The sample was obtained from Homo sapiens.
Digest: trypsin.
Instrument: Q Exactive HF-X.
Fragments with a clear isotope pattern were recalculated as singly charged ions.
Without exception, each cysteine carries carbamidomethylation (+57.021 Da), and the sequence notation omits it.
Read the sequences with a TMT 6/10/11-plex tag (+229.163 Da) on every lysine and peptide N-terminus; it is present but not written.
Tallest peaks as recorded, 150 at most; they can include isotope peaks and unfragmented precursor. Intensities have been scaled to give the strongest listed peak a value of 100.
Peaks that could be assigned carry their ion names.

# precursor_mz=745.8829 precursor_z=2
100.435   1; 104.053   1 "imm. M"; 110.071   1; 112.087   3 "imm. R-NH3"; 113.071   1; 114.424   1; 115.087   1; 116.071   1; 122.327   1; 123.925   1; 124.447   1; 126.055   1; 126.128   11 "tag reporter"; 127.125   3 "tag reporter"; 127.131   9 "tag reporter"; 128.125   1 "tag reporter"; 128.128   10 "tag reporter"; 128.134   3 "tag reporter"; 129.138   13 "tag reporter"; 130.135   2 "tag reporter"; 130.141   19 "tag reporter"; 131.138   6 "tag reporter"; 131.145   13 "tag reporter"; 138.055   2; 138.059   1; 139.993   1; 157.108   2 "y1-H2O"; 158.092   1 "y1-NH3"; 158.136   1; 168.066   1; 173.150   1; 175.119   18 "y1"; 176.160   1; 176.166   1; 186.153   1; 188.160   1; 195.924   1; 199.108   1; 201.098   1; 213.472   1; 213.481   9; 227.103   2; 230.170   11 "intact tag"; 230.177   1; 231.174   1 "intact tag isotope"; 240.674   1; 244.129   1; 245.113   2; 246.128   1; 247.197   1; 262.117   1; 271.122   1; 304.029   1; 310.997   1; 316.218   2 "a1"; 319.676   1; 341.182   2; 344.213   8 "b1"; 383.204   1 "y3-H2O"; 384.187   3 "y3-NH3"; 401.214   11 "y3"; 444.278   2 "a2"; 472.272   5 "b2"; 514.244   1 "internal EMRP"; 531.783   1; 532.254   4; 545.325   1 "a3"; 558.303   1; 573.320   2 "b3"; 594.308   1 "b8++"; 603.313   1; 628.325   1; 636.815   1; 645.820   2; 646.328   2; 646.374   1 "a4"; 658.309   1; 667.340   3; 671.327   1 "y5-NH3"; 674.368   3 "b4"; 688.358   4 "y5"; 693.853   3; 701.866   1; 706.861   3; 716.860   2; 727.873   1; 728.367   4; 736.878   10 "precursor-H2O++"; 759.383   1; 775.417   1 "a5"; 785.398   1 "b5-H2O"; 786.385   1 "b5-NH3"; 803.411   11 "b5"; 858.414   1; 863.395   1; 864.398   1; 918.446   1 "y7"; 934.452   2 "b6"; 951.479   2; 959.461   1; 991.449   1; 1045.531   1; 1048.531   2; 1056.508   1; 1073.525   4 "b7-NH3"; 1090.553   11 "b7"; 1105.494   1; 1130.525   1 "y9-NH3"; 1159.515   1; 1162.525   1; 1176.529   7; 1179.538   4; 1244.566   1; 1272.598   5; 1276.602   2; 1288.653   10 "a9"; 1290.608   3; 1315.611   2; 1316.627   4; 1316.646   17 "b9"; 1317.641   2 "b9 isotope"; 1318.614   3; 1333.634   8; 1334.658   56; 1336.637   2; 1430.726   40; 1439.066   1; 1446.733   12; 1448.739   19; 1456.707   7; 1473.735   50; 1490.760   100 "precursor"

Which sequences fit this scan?
NQTTEMRPER [99%]

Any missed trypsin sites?
Missed cleavages: none.

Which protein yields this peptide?
Cornulin (CRNN, Q9UBG3), residues 201 to 210.

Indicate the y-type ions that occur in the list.
y1, y3, y5 and y7.

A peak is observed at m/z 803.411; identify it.
Assignment for m/z 803.411: b5, i.e. the first 5 residues (NQTTE), charge 1+.